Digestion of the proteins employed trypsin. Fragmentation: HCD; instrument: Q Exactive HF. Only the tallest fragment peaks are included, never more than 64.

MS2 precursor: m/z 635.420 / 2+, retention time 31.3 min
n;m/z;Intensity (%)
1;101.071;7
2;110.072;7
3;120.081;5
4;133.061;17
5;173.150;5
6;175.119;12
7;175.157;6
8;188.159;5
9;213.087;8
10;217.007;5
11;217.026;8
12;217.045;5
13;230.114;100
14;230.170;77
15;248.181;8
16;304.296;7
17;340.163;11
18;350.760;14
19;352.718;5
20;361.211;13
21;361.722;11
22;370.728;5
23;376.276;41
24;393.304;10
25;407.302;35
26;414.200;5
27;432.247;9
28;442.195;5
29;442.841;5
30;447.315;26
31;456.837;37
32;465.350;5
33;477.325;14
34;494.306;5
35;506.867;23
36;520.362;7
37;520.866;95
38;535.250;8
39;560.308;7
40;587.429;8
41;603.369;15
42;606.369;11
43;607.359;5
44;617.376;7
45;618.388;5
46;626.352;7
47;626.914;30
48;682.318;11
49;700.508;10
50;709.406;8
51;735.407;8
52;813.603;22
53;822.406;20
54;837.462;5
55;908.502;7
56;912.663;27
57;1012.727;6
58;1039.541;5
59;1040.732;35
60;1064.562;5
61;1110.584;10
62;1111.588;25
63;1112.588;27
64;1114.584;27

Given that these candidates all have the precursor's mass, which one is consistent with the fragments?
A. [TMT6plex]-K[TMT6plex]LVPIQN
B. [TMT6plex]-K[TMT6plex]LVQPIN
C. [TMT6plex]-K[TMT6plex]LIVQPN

Candidate C. Number of matched b and y ions: 3 for A, 3 for B and 9 for C.

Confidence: secure
Interpreted peaks:
| m/z | ion |
|---|---|
| 101.071 | imm. Q |
| 133.061 | y1 |
| 213.087 | y2-NH3 |
| 230.114 | y2 |
| 230.170 | intact tag |
| 340.163 | y3-H2O |
| 456.837 | b4++ |
| 520.866 | b5++ |
| 587.429 | b1 |
| 700.508 | b2 |
| 813.603 | b3 |
| 912.663 | b4 |
| 1012.727 | a5 |
| 1040.732 | b5 |